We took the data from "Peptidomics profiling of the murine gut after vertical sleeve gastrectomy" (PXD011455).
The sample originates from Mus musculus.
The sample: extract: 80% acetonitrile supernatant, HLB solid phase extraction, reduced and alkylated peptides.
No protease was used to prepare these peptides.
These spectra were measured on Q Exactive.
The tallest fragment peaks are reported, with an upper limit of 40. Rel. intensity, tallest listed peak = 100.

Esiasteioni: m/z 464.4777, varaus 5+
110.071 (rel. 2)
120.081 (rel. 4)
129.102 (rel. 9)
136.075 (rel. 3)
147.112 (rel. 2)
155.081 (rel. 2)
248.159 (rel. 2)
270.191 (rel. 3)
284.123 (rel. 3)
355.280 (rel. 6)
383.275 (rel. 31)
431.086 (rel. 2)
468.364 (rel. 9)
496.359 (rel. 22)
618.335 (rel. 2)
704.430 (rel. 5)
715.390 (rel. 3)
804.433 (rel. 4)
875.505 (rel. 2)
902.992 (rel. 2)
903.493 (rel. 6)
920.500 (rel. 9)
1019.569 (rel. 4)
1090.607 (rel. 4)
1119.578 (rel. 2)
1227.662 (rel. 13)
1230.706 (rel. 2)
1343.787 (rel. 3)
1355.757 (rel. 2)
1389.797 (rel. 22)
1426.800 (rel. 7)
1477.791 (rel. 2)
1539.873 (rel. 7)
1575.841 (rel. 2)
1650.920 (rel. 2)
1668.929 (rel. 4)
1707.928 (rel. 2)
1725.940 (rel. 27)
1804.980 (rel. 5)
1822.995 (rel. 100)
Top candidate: RLLLPGELAKHAVSEGTKAVTK
Probability correct: 0.99
Next best: n/a
Theoretical neutral mass: 2317.3482 Da
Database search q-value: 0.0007
Neutral mass: 2317.352 Da
Fragment ions: 110.071 imm. H, 129.102 y1-H2O, 147.112 y1, 155.081 int(PG), 248.159 y2, 270.191 b2, 284.123 int(PGE), 355.280 a3, 383.275 b3, 468.364 a4, 496.359 b4, 704.430 y7, 902.992 y18-H2O++, 920.500 y9, 1019.569 y10, 1090.607 y11, 1227.662 y12, 1355.757 y13, 1426.800 y14, 1539.873 y15, 1650.920 y16-H2O, 1668.929 y16, 1707.928 y17-H2O, 1725.940 y17, 1804.980 y18-H2O, 1822.995 y18